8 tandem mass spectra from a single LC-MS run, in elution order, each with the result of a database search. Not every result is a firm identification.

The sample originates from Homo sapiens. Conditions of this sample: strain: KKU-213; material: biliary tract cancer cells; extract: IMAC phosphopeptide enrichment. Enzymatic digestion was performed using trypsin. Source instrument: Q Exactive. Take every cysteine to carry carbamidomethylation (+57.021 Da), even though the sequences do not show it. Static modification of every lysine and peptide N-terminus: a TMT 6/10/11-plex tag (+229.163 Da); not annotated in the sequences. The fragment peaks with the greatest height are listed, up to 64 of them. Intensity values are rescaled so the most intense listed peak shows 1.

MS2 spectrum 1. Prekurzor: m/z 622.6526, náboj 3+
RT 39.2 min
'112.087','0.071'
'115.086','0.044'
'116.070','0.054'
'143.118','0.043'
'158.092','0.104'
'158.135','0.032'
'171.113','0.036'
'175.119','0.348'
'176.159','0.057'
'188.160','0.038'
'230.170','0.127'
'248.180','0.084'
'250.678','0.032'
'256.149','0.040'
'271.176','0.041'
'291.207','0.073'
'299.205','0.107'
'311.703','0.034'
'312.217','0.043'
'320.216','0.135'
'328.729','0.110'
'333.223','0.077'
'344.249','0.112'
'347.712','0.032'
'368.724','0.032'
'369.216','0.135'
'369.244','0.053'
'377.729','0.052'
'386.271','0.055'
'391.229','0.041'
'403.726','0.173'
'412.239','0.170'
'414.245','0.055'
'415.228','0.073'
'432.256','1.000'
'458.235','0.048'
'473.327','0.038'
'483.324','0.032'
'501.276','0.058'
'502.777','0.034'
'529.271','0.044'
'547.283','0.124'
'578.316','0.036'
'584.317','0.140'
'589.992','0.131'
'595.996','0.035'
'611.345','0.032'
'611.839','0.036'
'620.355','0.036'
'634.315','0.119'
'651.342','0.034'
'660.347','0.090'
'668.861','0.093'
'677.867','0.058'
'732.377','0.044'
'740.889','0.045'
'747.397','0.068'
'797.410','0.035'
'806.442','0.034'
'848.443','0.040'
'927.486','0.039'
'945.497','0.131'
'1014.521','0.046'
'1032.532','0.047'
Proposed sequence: RPRDSPTLS[Phospho]N[Deamidated]SGIR (medium)
Labelled peaks: y1 175.119, y4 432.256, y5 547.283, b1 386.271, b2 483.324, b3++ 320.216, b4++ 377.729, y1-NH3 158.092, y2-NH3 271.176, y4-H2O 414.245, y4-NH3 415.228, y5-H2O 529.271, y9-H3PO4 927.486, y10-H3PO4 1014.521, b3-NH3++ 311.703, b4-H2O++ 368.724, b4-NH3++ 369.216, b5-H2O++ 412.239, b9-H3PO4++ 611.345, b10-H3PO4++ 668.861, b12-H3PO4++ 740.889, p-H3PO4+++ 589.992, int. GI-CO 143.118, int. GI 171.113, immonium R-NH3 112.087, cleaved tag 230.170

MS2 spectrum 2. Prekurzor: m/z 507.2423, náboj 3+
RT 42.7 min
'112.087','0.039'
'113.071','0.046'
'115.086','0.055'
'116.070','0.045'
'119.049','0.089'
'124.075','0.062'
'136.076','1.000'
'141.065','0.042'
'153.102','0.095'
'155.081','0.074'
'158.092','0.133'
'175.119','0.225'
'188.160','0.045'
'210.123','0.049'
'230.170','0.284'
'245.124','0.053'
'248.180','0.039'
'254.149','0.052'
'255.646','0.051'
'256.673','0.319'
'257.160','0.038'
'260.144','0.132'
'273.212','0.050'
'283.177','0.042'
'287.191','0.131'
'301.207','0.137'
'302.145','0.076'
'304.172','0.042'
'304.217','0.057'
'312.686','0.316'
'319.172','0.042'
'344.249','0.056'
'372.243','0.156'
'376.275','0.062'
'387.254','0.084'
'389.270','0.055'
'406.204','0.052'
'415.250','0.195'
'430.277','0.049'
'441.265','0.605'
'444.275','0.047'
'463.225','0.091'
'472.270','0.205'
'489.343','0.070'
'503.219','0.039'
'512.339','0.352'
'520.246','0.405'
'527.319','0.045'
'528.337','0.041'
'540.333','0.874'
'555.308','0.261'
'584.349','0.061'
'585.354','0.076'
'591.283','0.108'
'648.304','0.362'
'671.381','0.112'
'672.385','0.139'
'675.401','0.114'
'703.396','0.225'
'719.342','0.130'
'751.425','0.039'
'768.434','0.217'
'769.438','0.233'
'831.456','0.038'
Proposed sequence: AAS[Phospho]VYAGAGGSGSR (high)
Labelled peaks: y1 175.119, y3 319.172, y4 406.204, y5 463.225, y6 520.246, y7 591.283, y8 648.304, y9 719.342, b1 301.207, b2 372.243, y1-NH3 158.092, y2-NH3 245.124, y3-NH3 302.145, y6-NH3 503.219, b3-H3PO4 441.265, b4-H3PO4 540.333, b5-H3PO4 703.396, b7-H3PO4 831.456, a1 273.212, a2 344.249, immonium R-NH3 112.087, immonium Y 136.076, cleaved tag 230.170

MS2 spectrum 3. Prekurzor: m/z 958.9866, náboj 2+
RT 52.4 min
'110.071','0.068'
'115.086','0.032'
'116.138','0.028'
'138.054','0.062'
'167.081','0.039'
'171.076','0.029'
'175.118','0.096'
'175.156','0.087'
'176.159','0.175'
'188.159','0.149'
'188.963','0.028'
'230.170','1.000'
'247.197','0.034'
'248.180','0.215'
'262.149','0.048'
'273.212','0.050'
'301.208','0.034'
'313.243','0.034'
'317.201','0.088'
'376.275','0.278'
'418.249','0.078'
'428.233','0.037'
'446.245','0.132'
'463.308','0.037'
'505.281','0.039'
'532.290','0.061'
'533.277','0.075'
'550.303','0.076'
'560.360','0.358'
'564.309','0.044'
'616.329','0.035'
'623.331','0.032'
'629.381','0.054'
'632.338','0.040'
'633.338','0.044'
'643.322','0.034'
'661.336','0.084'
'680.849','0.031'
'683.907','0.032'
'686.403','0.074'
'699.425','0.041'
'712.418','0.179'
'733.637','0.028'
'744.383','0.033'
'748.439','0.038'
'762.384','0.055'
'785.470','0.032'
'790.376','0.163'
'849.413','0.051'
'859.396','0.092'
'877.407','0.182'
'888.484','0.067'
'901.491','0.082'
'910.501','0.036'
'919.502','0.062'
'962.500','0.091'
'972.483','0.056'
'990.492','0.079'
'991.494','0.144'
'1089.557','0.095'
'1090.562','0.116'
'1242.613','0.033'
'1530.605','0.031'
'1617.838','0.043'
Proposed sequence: SESQESLVTS[Phospho]PSK (fairly high)
Labelled peaks: y1 376.275, y2 463.308, y3 560.360, b1 317.201, b2 446.245, b3 533.277, b4 661.336, b5 790.376, b6 877.407, b7 990.492, b8 1089.557, y4-H3PO4 629.381, b2-H2O 428.233, b4-H2O 643.322, b6-H2O 859.396, b7-H2O 972.483, a2 418.249, a3 505.281, a4 633.338, a5 762.384, a6 849.413, a7 962.500, cleaved tag 230.170, b8 13C 1090.562

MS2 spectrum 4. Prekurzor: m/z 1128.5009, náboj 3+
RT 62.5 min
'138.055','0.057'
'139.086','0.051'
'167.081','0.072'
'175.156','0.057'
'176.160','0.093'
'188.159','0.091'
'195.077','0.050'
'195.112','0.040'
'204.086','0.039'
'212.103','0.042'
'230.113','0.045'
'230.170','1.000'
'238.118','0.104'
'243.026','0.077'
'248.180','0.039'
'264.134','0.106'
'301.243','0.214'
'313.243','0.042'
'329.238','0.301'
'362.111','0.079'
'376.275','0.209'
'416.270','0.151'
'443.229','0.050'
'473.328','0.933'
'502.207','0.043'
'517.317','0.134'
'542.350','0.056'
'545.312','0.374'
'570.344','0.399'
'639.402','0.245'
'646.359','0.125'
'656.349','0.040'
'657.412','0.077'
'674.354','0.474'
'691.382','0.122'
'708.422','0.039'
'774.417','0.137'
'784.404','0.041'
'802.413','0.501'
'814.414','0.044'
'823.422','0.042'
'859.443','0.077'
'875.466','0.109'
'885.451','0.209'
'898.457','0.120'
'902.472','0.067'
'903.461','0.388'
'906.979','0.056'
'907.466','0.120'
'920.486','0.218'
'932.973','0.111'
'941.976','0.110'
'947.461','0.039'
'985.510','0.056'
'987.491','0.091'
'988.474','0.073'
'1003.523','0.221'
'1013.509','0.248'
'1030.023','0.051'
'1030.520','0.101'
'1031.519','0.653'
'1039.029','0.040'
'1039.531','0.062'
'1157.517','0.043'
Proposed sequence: VSEEQTQPPS[Phospho]PAGAGMSTAMGRS[Phospho]PS[Phospho]PK (low); alternatively VSEEQTQPPSPAGAGMS[Phospho]TAMGRS[Phospho]PS[Phospho]PK (very low); alternatively VSEEQTQPPS[Phospho]PAGAGMS[Phospho]TAMGRSPS[Phospho]PK (very low); alternatively VSEEQTQPPS[Phospho]PAGAGMS[Phospho]TAMGRS[Phospho]PSPK (very low)
Labelled peaks, taking the likeliest candidate: y1 376.275, y2 473.328, b1 329.238, b2 416.270, b3 545.312, b4 674.354, b5 802.413, b6 903.461, b7 1031.519, y3-H3PO4 542.350, y4-H3PO4 639.402, b4-H2O 656.349, b5-H2O 784.404, b6-H2O 885.451, b7-H2O 1013.509, a1 301.243, a3 517.317, a4 646.359, a5 774.417, a6 875.466, a7 1003.523, int. PP 195.112, int. QT-H2O 212.103, int. QT 230.113, int. PPS[Phospho] 362.111, cleaved tag 230.170

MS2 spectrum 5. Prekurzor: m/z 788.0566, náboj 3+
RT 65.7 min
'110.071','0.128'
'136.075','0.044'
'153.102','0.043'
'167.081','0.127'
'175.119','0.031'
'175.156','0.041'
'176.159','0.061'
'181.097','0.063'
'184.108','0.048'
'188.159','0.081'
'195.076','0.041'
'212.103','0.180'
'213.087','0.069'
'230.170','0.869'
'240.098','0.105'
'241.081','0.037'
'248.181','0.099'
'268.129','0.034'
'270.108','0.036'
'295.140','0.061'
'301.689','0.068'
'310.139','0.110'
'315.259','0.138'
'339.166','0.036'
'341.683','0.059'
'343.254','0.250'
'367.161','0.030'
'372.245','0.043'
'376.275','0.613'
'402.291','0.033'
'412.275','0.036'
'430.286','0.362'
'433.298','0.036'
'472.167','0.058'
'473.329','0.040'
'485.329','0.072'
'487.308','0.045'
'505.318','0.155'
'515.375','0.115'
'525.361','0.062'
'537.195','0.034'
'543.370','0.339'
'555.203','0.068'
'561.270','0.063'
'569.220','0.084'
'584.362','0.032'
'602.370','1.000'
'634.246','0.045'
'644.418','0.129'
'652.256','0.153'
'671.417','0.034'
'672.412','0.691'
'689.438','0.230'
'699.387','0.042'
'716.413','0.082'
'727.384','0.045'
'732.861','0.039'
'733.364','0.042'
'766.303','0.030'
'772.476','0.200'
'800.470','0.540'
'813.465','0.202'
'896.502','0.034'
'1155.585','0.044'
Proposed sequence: ISLEQPPN[Deamidated]GSDT[Phospho]PNPEK (fairly high)
Labelled peaks: y1 376.275, y2 505.318, y3 602.370, y3++ 301.689, y4 716.413, y5 813.465, b1 343.254, b2 430.286, b3 543.370, b4 672.412, b5 800.470, y2-H2O 487.308, y3-H2O 584.362, y4-NH3 699.387, y6-H3PO4 896.502, y9-H3PO4 1155.585, y12-H3PO4++ 732.861, b2-H2O 412.275, b3-H2O 525.361, a1 315.259, a2 402.291, a3 515.375, a4 644.418, a5 772.476, int. PN-CO 184.108, int. PN 212.103, int. PN[Deamidated] 213.087, int. PN[Deamidated]G 270.108, int. PPN[Deamidated] 310.139, int. PPN[Deamidated]G 367.161, int. PN[Deamidated]GSD 472.167, int. PPN[Deamidated]GSD 569.220, cleaved tag 230.170, y12-H3PO4++ 13C 733.364

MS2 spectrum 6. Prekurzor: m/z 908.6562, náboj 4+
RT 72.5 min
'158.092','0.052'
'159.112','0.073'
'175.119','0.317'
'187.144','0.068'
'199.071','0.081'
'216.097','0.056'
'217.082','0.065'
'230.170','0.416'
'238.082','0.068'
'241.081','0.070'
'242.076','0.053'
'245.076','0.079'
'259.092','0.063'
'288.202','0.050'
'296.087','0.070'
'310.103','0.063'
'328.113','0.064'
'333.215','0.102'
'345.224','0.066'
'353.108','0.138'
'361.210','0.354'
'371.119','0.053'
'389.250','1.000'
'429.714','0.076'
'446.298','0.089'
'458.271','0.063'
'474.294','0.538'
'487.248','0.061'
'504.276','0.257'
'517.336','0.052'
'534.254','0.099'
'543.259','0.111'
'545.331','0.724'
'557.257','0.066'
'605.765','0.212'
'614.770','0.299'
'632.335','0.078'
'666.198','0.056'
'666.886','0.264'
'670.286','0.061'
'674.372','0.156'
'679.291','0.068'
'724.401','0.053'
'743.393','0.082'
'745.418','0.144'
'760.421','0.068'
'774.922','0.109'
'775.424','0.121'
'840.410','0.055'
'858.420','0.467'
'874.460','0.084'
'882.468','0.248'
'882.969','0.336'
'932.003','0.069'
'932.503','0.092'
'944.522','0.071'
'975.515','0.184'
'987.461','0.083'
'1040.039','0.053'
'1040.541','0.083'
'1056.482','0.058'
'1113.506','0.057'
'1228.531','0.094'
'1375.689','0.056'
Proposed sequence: MLAESDES[Phospho]GDEES[Phospho]VSQTDKTELQN[Deamidated]TLR (fairly high)
Labelled peaks: y1 175.119, y2 288.202, y3 389.250, y4 504.276, y5 632.335, y6 745.418, y7 874.460, y8 975.515, y9++ 666.886, y10++ 724.401, y11++ 774.922, y13++ 882.468, y14++ 932.003, b1 361.210, b2 474.294, b3 545.331, b4 674.372, y1-NH3 158.092, y4-NH3 487.248, b5-H2O 743.393, b6-H2O 858.420, b7-H2O 987.461, a1 333.215, a2 446.298, a3 517.336, int. ES-H2O 199.071, int. SQ 216.097, int. ES 217.082, int. EE-H2O 241.081, int. DE 245.076, int. EE 259.092, cleaved tag 230.170, y11++ 13C 775.424, y13++ 13C 882.969, y14++ 13C 932.503

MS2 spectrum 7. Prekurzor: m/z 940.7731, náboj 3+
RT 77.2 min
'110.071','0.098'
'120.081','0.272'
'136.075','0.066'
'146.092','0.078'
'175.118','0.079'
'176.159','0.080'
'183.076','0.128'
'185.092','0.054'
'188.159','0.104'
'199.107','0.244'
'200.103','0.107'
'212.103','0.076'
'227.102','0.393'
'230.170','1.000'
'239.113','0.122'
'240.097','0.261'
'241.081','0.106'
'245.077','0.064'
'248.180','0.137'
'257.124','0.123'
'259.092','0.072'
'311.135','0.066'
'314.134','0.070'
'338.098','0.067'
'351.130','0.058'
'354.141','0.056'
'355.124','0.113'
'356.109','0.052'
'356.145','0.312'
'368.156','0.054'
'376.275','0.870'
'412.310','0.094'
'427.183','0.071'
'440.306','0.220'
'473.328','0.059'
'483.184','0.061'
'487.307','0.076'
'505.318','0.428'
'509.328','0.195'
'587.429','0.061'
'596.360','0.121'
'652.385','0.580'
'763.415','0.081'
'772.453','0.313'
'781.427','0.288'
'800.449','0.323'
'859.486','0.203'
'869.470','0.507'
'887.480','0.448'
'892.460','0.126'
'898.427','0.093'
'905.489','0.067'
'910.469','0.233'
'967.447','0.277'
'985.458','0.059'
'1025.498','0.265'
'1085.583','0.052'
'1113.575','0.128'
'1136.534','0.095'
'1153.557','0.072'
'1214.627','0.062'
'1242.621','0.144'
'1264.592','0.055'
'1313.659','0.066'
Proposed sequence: PLS[Phospho]SGFSPEEAQQQDEEFEK (fairly high); alternatively PLSS[Phospho]GFSPEEAQQQDEEFEK (very low)
Labelled peaks, taking the likeliest candidate: y1 376.275, y2 505.318, y3 652.385, y4 781.427, y5 910.469, y6 1025.498, y7 1153.557, b2 440.306, b6 898.427, b7 985.458, y2-H2O 487.307, y4-H2O 763.415, y5-H2O 892.460, y7-NH3 1136.534, y8-NH3 1264.592, b3-H3PO4 509.328, b4-H3PO4 596.360, b6-H3PO4 800.449, b7-H3PO4 887.480, b7-H2O 967.447, b9-H3PO4 1113.575, b10-H3PO4 1242.621, b11-H3PO4 1313.659, a2 412.310, int. SP 185.092, int. PE-CO 199.107, int. AQ 200.103, int. PE 227.102, int. EE-H2O 241.081, int. DE 245.077, int. QQ 257.124, int. EE 259.092, int. SPE 314.134, int. PEE 356.145, int. PEEA 427.183, immonium F 120.081, cleaved tag 230.170

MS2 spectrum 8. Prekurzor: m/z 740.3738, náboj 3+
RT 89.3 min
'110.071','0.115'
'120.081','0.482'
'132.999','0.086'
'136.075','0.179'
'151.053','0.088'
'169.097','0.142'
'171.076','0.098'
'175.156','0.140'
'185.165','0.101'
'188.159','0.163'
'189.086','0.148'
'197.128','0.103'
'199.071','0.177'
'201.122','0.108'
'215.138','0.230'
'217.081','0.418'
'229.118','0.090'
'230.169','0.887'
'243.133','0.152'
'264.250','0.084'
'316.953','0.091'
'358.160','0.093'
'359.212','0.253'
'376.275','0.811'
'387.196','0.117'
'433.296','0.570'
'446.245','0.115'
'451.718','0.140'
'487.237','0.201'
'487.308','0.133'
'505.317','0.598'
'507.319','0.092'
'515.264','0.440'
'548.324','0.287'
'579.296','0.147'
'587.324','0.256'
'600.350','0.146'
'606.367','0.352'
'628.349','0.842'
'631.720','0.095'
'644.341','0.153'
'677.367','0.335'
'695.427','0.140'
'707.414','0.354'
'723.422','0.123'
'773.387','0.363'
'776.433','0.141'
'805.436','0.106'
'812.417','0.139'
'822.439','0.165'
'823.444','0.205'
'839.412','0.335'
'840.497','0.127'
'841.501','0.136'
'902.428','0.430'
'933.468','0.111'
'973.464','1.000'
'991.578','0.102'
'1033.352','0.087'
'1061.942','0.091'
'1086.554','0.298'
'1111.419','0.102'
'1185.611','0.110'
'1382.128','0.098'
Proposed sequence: ESS[Phospho]LLVSELEDTTEK picked at isotope +1 (high)
Labelled peaks: y1 376.275, y2 505.317, y3 606.367, y4 707.414, y5 822.439, b1 359.212, b2 446.245, b5 839.412, y2-H2O 487.308, y6-H2O 933.468, b3-H3PO4 515.264, b4-H3PO4 628.349, b6-H3PO4 840.497, int. LED 358.160, cleaved tag 230.169, y5 13C 823.444, b6-H3PO4 13C 841.501